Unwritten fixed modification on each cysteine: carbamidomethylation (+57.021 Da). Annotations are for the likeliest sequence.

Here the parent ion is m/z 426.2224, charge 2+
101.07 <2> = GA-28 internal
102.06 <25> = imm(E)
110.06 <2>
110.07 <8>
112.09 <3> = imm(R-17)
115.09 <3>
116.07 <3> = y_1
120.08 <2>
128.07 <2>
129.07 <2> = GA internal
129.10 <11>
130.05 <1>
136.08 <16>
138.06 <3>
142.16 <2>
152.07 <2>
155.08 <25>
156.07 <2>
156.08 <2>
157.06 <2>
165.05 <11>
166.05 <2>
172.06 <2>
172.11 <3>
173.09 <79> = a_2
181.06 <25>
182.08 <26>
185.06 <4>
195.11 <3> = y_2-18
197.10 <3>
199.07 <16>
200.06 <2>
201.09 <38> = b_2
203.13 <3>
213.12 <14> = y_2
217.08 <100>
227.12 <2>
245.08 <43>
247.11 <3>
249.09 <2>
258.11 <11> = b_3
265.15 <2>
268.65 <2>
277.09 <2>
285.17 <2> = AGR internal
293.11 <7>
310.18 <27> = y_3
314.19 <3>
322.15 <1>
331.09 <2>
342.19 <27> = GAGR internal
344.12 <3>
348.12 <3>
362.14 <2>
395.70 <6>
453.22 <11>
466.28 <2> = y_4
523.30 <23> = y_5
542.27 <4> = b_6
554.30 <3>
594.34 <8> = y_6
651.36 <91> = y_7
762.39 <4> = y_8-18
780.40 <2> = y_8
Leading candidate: AEGAGRPPP
P(correct): 0.99
Modified residues: none
Theoretical neutral mass: 850.4297 Da
Precursor error: +0.6 ppm
Bonds covered: 8 of 8
Source protein: Protein FAM110A (FAM110A, Q9BQ89)
Position in protein: 130-138
Protein's organism: Homo sapiens
Measured neutral mass: 850.430 Da

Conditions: Material from Homo sapiens was analysed. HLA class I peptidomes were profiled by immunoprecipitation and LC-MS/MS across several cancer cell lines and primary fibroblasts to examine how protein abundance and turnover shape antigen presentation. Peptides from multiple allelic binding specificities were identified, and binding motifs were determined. Recorded for this sample: strain: HCT116; material: cells; extract: HLA class I bound peptides (immunoprecipitation); method: Q Exactive. MS2 fragmentation method: HCD.